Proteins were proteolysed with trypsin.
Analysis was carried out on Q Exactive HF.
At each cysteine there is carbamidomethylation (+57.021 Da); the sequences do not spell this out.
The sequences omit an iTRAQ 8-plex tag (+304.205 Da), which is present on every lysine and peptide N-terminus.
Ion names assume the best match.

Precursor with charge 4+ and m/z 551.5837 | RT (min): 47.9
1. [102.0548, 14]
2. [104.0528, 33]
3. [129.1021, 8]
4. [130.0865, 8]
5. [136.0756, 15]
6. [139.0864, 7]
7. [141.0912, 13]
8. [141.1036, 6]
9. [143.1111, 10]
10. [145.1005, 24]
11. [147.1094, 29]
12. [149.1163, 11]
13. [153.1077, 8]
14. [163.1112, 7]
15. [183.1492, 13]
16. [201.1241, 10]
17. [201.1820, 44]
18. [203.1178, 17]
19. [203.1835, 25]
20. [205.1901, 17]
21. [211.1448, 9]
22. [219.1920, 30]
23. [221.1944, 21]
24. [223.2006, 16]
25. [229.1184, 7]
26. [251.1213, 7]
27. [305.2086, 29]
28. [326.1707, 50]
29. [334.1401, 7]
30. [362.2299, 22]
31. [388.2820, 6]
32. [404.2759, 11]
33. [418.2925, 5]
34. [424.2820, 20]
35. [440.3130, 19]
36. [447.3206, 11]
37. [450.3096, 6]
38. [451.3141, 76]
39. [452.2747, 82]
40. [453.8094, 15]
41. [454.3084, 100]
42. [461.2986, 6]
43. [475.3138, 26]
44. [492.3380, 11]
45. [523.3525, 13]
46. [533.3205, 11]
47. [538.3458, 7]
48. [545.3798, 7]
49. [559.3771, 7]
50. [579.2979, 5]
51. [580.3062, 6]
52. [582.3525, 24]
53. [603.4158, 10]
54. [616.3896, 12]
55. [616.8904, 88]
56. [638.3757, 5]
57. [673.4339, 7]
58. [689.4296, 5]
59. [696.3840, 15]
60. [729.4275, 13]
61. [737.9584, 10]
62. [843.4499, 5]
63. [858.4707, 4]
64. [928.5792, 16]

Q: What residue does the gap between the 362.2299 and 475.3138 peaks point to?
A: The gap is 113.0839, which matches leucine or isoleucine (L/I), residue mass 113.0841.

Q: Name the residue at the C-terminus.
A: Lysine, K.

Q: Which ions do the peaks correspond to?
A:
mz,ion
454.31,b(3)²⁺
616.89,b(6)²⁺
451.31,y(1)
326.17,int(PLD)
104.05,imm(M)
305.21,tag ion
475.31,b(2)
582.35,y(2)
362.23,b(1)
102.05,imm(E)
729.43,y(3)
447.32,a(2)
737.96,b(8)²⁺
673.43,b(7)²⁺
559.38,b(5)²⁺
858.47,y(4)

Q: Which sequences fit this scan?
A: GLKPLDIEFMK
Match probability: 0.99

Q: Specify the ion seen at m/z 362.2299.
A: The peak at m/z 362.2299 comes from b(1), that is, the first residue (G), charge 1+.